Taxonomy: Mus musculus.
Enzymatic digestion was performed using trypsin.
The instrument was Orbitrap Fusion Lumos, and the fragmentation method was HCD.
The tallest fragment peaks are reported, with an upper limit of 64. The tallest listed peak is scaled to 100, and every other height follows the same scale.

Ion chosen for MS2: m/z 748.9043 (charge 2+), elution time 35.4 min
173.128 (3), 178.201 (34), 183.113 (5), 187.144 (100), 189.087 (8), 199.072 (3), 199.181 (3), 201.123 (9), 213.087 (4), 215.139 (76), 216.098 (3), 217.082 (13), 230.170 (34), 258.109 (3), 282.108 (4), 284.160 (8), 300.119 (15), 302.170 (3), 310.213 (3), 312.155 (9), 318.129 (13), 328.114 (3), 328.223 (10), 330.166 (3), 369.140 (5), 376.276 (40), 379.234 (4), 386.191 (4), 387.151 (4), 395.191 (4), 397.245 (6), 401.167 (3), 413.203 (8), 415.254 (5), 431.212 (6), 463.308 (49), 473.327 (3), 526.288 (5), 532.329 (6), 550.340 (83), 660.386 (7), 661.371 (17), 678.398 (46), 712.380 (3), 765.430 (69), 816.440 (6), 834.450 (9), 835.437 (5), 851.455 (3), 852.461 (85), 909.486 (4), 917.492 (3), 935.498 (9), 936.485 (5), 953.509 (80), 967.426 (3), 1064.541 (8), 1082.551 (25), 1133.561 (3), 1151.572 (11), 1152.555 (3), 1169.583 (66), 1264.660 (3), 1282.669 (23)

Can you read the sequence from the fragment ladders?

Converting the precursor at m/z 748.9043 (2+) to neutral mass gives 1495.794 Da.

y ladder from the C-terminus, baseline water + proton = 19.018:
y1 376.276: +357.258 = K(+229.16)
y2 463.308: +87.032 = S
y3 550.340: +87.032 = S
y4 678.398: +128.058 = Q
y5 765.430: +87.032 = S
y6 852.461: +87.031 = S
y7 953.509: +101.048 = T
y8 1082.551: +129.042 = E
y9 1169.583: +87.032 = S
y10 1282.669: +113.086 = L/I
The whole peptide (MH+) lies 214.13 above the last y ion, matching a gap (could be L/I + T, in either order)

b series read N-terminus first; origin at a proton (1.007):
b2 215.139: +214.132 = a gap (could be L/I + T, in either order)
b3 328.223: +113.084 = L/I
b4 415.254: +87.031 = S

Sequence with mass gaps: (214.132 Da)LSETSSQSSK[TMT6plex]. L is written for L/I.

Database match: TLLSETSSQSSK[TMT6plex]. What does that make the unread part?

- TL: calculated 214.132, observed 214.132
The peptide's calculated mass is 1495.793 Da.

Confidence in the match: 0.99
Interpreted peaks: 173.128: int. LS-CO; 183.113: int. LS-H2O; 187.144: a2; 189.087: int. TS; 199.072: int. SE-H2O; 201.123: int. LS; 215.139: b2; 216.098: int. SQ; 217.082: int. SE; 230.170: tag ion; 300.119: int. SET-H2O; 310.213: b3-H2O; 312.155: int. LSE-H2O; 318.129: int. SET; 328.223: b3; 330.166: int. LSE; 376.276: y1; 397.245: b4-H2O; 415.254: b4; 431.212: int. LSET; 463.308: y2; 526.288: b5-H2O; 532.329: y3-H2O; 550.340: y3; 660.386: y4-H2O; 661.371: y4-NH3; 678.398: y4; 765.430: y5; 834.450: y6-H2O; 835.437: y6-NH3; 852.461: y6; 935.498: y7-H2O; 936.485: y7-NH3; 953.509: y7; 1064.541: y8-H2O; 1082.551: y8; 1151.572: y9-H2O; 1152.555: y9-NH3; 1169.583: y9; 1264.660: y10-H2O; 1282.669: y10